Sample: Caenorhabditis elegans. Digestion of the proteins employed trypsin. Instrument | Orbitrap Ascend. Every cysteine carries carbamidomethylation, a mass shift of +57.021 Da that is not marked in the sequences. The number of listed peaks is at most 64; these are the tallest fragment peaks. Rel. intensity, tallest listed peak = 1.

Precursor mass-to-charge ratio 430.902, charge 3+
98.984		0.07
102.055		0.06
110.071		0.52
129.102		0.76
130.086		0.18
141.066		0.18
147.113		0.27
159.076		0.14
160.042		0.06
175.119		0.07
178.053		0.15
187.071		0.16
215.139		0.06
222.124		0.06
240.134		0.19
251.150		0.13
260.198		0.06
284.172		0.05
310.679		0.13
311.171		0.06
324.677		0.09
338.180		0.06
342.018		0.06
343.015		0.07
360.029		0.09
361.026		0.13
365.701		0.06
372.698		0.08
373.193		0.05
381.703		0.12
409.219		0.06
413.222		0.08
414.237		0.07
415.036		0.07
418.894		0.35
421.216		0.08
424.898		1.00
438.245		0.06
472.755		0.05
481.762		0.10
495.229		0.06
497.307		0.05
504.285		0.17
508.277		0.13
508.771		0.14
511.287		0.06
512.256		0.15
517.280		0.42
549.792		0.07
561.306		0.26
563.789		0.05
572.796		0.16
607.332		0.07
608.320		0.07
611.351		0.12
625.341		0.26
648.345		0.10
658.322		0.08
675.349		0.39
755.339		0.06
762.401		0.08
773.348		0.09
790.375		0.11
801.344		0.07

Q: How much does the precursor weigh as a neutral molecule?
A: The m/z less the proton mass (1.00728), all multiplied by 3, is 1289.684 Da.

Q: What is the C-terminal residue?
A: That is lysine (K).

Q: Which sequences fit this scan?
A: EKASLHLNNHK (confidence 99%)

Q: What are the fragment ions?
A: 102.06 is a1, 110.07 is immonium H, 129.10 is y1-H2O, 130.09 is y1-NH3, 141.07 is int AS-H2O, 147.11 is y1, 159.08 is int AS, 240.13 is b2-H2O, 251.15 is int LH, 284.17 is y2, 311.17 is b3-H2O, 324.68 is b6-H2O(2+), 338.18 is int SLH, 373.19 is y6-NH3(2+), 381.70 is y6(2+), 409.22 is int ASLH, 424.90 is p-H2O(3+), 438.25 is y7(2+), 472.76 is y8-H2O(2+), 481.76 is y8(2+), 495.23 is y4-NH3, 508.28 is y9-H2O(2+), 508.77 is y9-NH3(2+), 511.29 is b5-H2O, 512.26 is y4, 517.28 is y9(2+), 563.79 is b10-H2O(2+), 572.80 is b10(2+), 608.32 is y5-NH3, 625.34 is y5, 648.35 is b6-H2O, 762.40 is y6

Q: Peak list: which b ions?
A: b10.